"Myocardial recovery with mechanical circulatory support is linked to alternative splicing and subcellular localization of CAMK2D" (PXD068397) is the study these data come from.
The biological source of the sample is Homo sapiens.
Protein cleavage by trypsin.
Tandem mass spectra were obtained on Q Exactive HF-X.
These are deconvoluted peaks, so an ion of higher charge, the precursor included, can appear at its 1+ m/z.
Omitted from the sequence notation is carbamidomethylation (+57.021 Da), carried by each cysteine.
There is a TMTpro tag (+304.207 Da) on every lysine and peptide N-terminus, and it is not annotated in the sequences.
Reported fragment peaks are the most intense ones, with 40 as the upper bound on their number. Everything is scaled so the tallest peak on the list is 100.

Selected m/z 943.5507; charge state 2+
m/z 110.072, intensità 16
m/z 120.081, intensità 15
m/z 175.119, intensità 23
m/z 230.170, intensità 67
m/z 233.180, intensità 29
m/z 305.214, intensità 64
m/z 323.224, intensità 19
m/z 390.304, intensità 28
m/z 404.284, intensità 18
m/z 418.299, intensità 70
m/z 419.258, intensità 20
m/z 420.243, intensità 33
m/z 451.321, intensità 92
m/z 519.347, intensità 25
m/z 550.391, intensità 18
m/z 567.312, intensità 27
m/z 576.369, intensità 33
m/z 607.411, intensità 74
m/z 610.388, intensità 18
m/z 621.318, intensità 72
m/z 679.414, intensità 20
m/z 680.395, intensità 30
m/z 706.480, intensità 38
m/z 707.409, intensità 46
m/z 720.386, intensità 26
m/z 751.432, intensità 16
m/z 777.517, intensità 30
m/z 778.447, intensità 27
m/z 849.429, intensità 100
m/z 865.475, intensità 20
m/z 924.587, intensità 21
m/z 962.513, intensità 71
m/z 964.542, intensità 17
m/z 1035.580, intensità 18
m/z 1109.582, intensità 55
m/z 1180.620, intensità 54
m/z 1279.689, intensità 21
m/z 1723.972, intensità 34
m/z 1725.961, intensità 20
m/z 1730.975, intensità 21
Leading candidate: NSDVEIFAVGVK
Posterior probability: 99%
PTMs: only the fixed ones | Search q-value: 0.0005 | Source protein: Collagen alpha-1(XII) chain (COL12A1, Q99715) | Protein positions: 566-577 | Measured neutral mass: 1885.087 Da
Fragment ions: 849.43 [b5], 451.32 [y1], 607.41 [y3], 621.32 [b3], 962.51 [b6], 305.21 [cleaved tag], 1109.58 [b7], 1180.62 [b8], 706.48 [y4], 777.52 [y5], 720.39 [b4], 1279.69 [b9], 924.59 [y6], 419.26 [b1], 550.39 [y2], 120.08 [immonium F]